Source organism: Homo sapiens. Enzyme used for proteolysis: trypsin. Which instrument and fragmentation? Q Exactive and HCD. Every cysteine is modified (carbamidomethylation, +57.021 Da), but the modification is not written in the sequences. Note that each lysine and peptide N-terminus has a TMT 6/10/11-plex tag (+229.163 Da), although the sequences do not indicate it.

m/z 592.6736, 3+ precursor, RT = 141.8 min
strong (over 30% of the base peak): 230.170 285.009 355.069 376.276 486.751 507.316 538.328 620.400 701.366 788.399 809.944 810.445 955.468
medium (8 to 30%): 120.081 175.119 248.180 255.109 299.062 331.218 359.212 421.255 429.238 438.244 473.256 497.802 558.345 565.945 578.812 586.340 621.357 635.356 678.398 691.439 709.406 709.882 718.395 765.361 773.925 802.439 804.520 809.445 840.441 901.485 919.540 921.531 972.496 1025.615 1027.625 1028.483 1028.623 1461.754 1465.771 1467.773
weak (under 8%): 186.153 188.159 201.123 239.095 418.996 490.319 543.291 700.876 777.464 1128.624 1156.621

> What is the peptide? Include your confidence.
ENLDRDIALMK - high

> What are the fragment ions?
230.170 [whole tag] | 486.751 [b6(2+)] | 507.316 [y2] | 376.276 [y1] | 701.366 [b4] | 955.468 [b6-NH3] | 538.328 [y7(2+)] | 620.400 [y3] | 691.439 [y4] | 473.256 [b2] | 359.212 [b1] | 804.520 [y5] | 586.340 [b3] | 635.356 [b9(2+)] | 331.218 [a1] | 429.238 [b5(2+)] | 919.540 [y6] | 578.812 [b8(2+)] | 709.406 [y10(2+)] | 972.496 [b6] | 558.345 [a3] | 840.441 [b5-NH3] | 543.291 [b7(2+)] | 1156.621 [b8] | 1128.624 [a8] | 700.876 [b10(2+)]